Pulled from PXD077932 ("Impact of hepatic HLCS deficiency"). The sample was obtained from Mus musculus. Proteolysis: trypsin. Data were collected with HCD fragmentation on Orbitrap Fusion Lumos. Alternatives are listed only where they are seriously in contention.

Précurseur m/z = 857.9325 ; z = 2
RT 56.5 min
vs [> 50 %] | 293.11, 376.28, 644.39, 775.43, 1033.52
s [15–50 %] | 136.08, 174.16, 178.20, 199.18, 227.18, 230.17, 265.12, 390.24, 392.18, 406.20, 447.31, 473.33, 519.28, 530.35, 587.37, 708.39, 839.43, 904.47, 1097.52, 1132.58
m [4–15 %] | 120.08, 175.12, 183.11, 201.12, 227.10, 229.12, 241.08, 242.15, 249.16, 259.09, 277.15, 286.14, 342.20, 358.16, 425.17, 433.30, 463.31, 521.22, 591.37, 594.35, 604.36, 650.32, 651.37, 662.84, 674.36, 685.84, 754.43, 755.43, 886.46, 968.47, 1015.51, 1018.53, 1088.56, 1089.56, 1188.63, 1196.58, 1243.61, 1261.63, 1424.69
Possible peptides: {"LIYEVEEMGGM[Oxidation]AK[TMT6plex]": "99%"}
Modifications: oxidation on M11 and a TMT 6/10/11-plex tag on K13
Calculated mass: 1713.8520 Da
Species: Mus musculus
Order not shown by the fragments: none
Fragment matches: {"376.28": "y1", "447.31": "y2", "594.35": "y3", "651.37": "y4", "708.39": "y5", "839.43": "y6", "968.47": "y7", "1097.52": "y8", "1196.58": "y9", "227.18": "b2", "390.24": "b3", "519.28": "b4", "530.35": "y3-CH4SO", "587.37": "y4-CH4SO", "644.39": "y5-CH4SO", "775.43": "y6-CH4SO", "904.47": "y7-CH4SO", "1033.52": "y8-CH4SO", "1132.58": "y9-CH4SO", "1261.63": "y10-CH4SO", "1424.69": "y11-CH4SO", "199.18": "a2", "358.16": "int. EVE", "392.18": "int. YEV", "406.20": "int. IYE", "521.22": "int. YEVE", "136.08": "imm(Y)", "230.17": "cleaved tag"}